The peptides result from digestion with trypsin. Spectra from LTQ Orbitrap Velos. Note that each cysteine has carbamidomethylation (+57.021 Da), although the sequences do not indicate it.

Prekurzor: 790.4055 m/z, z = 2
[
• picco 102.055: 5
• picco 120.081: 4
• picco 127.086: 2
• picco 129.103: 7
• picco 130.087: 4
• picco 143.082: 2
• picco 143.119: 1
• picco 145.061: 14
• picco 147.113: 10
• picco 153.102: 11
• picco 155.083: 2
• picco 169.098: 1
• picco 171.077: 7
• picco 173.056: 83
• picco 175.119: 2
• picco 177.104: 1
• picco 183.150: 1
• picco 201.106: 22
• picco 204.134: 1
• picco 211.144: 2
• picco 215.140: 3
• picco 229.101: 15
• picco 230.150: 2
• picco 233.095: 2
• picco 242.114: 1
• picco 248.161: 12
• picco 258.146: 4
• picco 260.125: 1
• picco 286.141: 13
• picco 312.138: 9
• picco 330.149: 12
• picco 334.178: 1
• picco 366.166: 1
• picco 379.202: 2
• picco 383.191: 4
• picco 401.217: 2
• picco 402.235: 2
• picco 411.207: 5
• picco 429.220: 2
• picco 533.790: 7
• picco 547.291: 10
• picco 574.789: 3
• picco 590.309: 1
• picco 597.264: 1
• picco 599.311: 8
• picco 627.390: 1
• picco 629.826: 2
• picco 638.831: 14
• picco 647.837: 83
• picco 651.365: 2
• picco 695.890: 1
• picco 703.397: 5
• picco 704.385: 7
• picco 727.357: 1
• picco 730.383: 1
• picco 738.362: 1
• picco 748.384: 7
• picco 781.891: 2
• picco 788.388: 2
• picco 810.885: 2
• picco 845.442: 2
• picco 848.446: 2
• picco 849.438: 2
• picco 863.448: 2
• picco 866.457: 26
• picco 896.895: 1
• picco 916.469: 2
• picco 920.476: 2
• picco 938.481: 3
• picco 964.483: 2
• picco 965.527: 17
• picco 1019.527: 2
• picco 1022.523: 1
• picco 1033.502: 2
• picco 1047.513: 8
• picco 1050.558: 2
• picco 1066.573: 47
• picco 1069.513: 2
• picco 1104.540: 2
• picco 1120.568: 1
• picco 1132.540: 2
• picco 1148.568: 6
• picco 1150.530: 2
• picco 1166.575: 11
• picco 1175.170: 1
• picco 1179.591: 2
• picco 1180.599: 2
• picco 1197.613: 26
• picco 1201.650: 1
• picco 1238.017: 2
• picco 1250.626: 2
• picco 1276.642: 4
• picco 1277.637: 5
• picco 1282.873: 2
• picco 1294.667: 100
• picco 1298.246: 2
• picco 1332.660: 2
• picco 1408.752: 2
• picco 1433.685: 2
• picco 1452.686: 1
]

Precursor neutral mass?
First m/z − 1.00728, then × 2: 1578.796 Da.

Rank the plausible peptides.
(+43.01)-EIPMTVYRPAMTK
Confidence: 0.90

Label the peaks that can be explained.
mz,ion
1294.667,y11
173.056,b1
647.837,y11++
1066.573,y9
866.457,y7
1197.613,y10
201.106,internal PM-CO
965.527,y8
229.101,internal PM
638.831,y11-H2O++
145.061,a1
286.141,b2
330.149,internal PMT
248.161,y2
147.113,y1
547.291,y5
312.138,internal PMT-H2O
599.311,y10++
129.103,y1-H2O
704.385,y12++
748.384,internal PMTVYR
533.790,y9++
1277.637,y11-NH3
703.397,y6
102.055,E immonium
130.087,y1-NH3
383.191,b3
258.146,a2
429.220,internal PMTV
230.150,y2-H2O
781.891,precursor-NH3++
379.202,y3
849.438,y7-NH3
1433.685,b12
233.095,internal MT
848.446,y7-H2O
211.144,internal IP
590.309,y10-H2O++
169.098,internal PA
183.150,internal IP-CO

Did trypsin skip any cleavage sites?
Count: 0.

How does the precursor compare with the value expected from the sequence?
With a calculated m/z of 790.4022, the error comes to +4.2 ppm.

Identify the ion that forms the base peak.
That's y11 at m/z 1294.667, in other words the last 11 residues (PMTVYRPAMTK), charge 1+.

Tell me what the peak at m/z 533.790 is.
Ion y9++ is the peak at m/z 533.790: the last 9 residues (TVYRPAMTK), charge 2+.